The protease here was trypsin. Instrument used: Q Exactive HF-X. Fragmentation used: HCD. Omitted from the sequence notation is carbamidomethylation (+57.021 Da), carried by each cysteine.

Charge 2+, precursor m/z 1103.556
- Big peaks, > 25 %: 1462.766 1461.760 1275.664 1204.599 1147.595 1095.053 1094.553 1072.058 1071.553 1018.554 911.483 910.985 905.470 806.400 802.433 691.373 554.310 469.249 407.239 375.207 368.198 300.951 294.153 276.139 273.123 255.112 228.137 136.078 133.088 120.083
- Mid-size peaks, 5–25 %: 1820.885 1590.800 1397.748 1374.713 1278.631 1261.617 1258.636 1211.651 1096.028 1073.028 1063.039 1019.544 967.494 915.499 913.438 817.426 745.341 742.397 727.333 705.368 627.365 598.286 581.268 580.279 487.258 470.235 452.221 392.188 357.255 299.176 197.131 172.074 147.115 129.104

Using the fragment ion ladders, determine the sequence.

The precursor ion (m/z 1103.556, charge 2+) has a neutral mass of 2205.097 Da.

y series, read from the C-terminus, beginning at water plus a proton (19.018):
y1 147.115: +128.097 = K
y2 294.153: +147.038 = M(+15.99)
y3 407.239: +113.086 = L/I
y4 554.310: +147.071 = F
y5 691.373: +137.063 = H
y6 806.400: +115.027 = D
y7 905.470: +99.070 = V
y8 1018.554: +113.084 = L/I
y9 1147.595: +129.041 = E
y10 1275.664: +128.069 = Q
y11 1374.713: +99.049 = V
y12 1461.760: +87.047 = S
y13 1590.800: +129.040 = E
y15 1820.885: +230.085 = a gap that may be E + T (this step gives no order)
From: last y ion; to: whole peptide (MH+); difference: 385.22 = a gap that this step does not resolve

b series, reading in from the N-terminus, initial value a proton (1.007):
b2 172.074: +171.067 = a gap that may be G + N (this step gives no order)
b3 273.123: +101.049 = T
b5 487.258: +214.135 = a gap that may be L/I + T (this step gives no order)
b7 745.341: +258.083 = possibly E + E

From b 273.123, y 1820.885 and the neutral mass: 113.10 = L/I
From b 487.258, y 1820.885 and the neutral mass: 101.03 = T
From b 487.258, y 1590.800 and the neutral mass: 129.05 = E

The steps fix {171.067}TLTEESVQELVDHFLM(ox)K, where a mass stands for residues that they leave open. I and L are not distinguished.

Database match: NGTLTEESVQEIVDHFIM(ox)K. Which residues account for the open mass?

NG accounts for the 171.067 gap (calc. 171.064).
The peptide's calculated mass is 2205.062 Da.

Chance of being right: 99%
Fragment matches: {"y(1) +K": 147.115, "y(2) +M(ox)": 294.153, "y(3) +I": 407.239, "y(4) +F": 554.310, "y(5) +H": 691.373, "y(6) +D": 806.400, "y(7) +V": 905.470, "y(8) +I": 1018.554, "y(9) +E": 1147.595, "y(10) +Q": 1275.664, "y(11) +V": 1374.713, "y(12) +S": 1461.760, "y(13) +E": 1590.800, "y(15) +TE": 1820.885, "y(16)^2 +L": 967.494, "b(2) +NG": 172.074, "b(3) +T": 273.123, "b(5) +LT": 487.258, "b(7) +EE": 745.341, "y(1)-H2O": 129.104, "y(6)-CH4SO": 742.397, "y(10)-CH4SO": 1211.651, "y(10)-NH3": 1258.636, "b(3)-H2O": 255.112, "b(4)-H2O": 368.198, "b(5)-H2O": 469.249, "b(5)-NH3": 470.235, "b(6)-H2O": 598.286, "b(7)-H2O": 727.333, "b(9)-H2O": 913.438, "parent-CH4SO^2": 1071.553, "parent-H2O^2": 1094.553, "parent-NH3^2": 1095.053, "VQ internal": 228.137, "immonium F": 120.083, "parent-CH4SO^2 iso1": 1072.058, "y(12) iso1": 1462.766}